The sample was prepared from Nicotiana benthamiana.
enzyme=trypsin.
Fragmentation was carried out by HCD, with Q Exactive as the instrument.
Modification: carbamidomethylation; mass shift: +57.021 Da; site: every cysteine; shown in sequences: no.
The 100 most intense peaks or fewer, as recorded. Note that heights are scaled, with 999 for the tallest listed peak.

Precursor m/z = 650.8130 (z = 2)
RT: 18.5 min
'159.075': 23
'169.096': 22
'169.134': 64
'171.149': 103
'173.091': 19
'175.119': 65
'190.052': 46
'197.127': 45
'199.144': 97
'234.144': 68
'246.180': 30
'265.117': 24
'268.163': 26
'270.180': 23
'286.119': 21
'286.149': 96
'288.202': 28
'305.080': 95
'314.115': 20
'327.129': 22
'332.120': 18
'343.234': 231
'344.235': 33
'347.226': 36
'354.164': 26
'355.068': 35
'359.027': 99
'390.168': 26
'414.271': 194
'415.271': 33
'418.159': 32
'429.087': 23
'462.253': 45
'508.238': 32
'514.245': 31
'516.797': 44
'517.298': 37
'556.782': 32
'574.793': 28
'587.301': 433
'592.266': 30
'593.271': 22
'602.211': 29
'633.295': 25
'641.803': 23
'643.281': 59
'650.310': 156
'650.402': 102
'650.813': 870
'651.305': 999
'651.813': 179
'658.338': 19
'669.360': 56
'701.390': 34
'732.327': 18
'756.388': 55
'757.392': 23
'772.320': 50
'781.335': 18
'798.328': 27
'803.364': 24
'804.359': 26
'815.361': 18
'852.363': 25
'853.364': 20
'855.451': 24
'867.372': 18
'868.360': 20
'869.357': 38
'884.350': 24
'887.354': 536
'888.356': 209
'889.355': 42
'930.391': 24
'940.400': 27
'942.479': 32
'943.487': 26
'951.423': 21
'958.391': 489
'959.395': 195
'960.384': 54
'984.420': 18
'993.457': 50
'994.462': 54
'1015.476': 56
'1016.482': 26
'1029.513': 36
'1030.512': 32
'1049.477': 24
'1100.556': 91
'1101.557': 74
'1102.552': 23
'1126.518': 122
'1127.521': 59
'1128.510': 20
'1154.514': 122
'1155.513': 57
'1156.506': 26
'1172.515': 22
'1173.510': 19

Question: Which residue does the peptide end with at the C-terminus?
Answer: Lysine, K.

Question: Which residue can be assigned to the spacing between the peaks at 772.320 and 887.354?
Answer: The peaks are 115.034 apart, matching aspartate (D) with residue mass 115.027.

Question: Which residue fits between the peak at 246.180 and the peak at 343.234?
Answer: A residue mass of 97.053, that of proline (P), matches the observed gap of 97.054.

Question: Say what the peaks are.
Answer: y2 (246.180) | y3 (343.234) | y4 (414.271) | y6 (658.338) | y9 (1015.476) | y9 2+ (508.238) | b2 (286.149) | b4 (514.245) | b5 (643.281) | b6 (772.320) | b7 (887.354) | b8 (958.391) | b10 (1154.514) | a8 (930.391) | a10 (1126.518) | prec-H2O 2+ (641.803) | prec 2+ (650.813) | int APV (268.163) | int PMEED (602.211) | y3 iso1 (344.235) | y4 iso1 (415.271) | b7 iso1 (888.356) | b7 iso2 (889.355) | b8 iso1 (959.395) | y9 iso1 (1016.482) | a10 iso1 (1127.521) | b10 iso1 (1155.513) | b10 iso2 (1156.506)

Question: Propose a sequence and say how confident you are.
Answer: [Acetyl]-SRPMEEDAPVK, probability 0.99